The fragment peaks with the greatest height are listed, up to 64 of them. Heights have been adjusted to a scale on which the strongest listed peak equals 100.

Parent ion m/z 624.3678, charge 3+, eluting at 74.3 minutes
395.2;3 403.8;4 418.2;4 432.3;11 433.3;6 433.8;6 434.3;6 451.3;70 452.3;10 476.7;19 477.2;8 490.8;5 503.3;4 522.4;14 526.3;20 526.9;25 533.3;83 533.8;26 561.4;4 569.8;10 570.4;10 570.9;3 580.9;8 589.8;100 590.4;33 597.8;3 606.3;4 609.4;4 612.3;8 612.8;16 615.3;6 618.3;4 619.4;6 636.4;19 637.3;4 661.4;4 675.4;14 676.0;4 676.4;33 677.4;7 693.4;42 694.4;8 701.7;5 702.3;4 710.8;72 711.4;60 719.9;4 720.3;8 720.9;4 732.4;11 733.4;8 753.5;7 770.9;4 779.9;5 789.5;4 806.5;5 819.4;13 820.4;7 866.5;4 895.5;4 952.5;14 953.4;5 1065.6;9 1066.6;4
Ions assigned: 451.3 = y1, 522.4 = y2, 636.4 = y3, 693.4 = y4, 720.3 = y11^2, 661.4 = b3, 895.5 = b5, 952.5 = b6, 476.7 = b6^2, 1065.6 = b7, 533.3 = b7^2, 589.8 = b8^2, 710.8 = b11^2, 434.3 = y1-NH3, 619.4 = y3-NH3, 676.4 = y4-NH3, 789.5 = y5-NH3, 675.4 = y4-H2O or b10^2, 452.3 = y1 13C, 637.3 = y3 13C, 677.4 = y4-NH3 13C, 694.4 = y4 13C, 953.4 = b6 13C, 1066.6 = b7 13C
Peptide call: (+304.21)-QVEYAGLLGNAK(+304.21)
Estimated confidence: 0.98
Modified residues: a TMTpro tag on the N-terminus and a TMTpro tag on K12
Chemical formula: C72[13C]14H141N17[15N]4O24
Theoretical neutral mass: 1870.0809 Da
Neutral mass: 1870.082 Da
Residues whose order the peaks leave open: V2-E3, Y4-A5

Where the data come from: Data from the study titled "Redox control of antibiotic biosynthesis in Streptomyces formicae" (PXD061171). The origin of the sample is Streptomyces formicae. Sample conditions: material: whole-cell biomass; medium: SFM agar; time: 5 days growth. The proteins underwent trypsin digestion. Instrument: Orbitrap Eclipse (fragmentation by CID). Fragment tolerance: 0.5 m/z.